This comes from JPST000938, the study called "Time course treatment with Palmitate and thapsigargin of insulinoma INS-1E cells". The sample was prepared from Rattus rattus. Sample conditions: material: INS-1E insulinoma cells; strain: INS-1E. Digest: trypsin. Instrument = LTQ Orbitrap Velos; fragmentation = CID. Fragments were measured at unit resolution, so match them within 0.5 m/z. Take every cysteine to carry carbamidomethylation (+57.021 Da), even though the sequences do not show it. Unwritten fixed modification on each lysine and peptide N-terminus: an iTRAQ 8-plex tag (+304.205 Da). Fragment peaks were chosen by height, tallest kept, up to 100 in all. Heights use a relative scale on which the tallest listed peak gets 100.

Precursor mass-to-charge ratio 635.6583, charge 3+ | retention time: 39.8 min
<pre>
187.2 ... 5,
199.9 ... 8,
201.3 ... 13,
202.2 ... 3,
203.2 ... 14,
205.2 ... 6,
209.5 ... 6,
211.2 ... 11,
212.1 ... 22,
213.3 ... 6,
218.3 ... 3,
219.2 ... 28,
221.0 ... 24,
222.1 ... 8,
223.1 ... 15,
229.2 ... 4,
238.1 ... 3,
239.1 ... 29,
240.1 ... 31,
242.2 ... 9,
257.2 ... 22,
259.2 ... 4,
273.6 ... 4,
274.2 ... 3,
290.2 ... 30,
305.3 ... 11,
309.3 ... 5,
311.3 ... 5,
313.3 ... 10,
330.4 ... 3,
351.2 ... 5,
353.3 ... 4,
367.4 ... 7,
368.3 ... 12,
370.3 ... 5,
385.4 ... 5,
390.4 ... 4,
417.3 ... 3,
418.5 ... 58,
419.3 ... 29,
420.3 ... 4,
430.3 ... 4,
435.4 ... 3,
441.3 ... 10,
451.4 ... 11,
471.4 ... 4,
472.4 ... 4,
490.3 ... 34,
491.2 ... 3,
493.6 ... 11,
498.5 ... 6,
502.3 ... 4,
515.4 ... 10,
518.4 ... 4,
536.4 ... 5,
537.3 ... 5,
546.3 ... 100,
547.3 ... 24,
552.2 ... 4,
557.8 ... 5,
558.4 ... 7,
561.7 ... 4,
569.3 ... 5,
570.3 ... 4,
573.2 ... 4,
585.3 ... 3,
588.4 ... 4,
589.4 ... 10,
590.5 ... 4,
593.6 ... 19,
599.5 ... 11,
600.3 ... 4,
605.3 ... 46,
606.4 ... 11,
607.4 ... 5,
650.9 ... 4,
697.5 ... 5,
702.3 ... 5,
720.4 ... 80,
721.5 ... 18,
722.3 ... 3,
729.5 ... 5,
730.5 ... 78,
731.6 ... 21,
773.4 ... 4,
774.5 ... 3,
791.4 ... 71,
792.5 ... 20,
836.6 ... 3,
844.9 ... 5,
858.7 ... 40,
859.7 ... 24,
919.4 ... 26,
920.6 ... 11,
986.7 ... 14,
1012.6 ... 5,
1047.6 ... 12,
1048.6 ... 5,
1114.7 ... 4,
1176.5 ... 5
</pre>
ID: IQALQQQADDAEDR
Confidence: 99%
Modifications: only the fixed ones
Intensity explained: 60%
Cleavages seen: 10 of 13
Protein match: Tropomyosin alpha-4 chain (Tpm4, P09495)
Position in protein: 14-27
Matched peaks: 546.3 [b(2)]; 720.4 [y(6)]; 730.5 [b(4)]; 791.4 [y(7)]; 418.5 [b(1)]; 605.3 [y(5)]; 858.7 [b(5)]; 490.3 [y(4)]; 290.2 [y(2)]; 919.4 [y(8)]; 859.7 [b(5) isotope]; 547.3 [b(2) isotope]; 731.6 [b(4) isotope]; 792.5 [y(7) isotope]; 593.6 [b(8)^2+]; 721.5 [y(6) isotope]; 986.7 [b(6)]; 1047.6 [y(9)]; 599.5 [b(3)-18]; 920.6 [y(8) isotope]; 451.4 [y(8)-18^2+]; 606.4 [y(5) isotope]; 589.4 [a(3)]; 515.4 [y(9)-18^2+]; 702.3 [y(6)-18]; 1048.6 [y(9) isotope]; 390.4 [a(1)]; 600.3 [b(3)-18 isotope]; 1114.7 [b(7)]; 491.2 [y(4) isotope]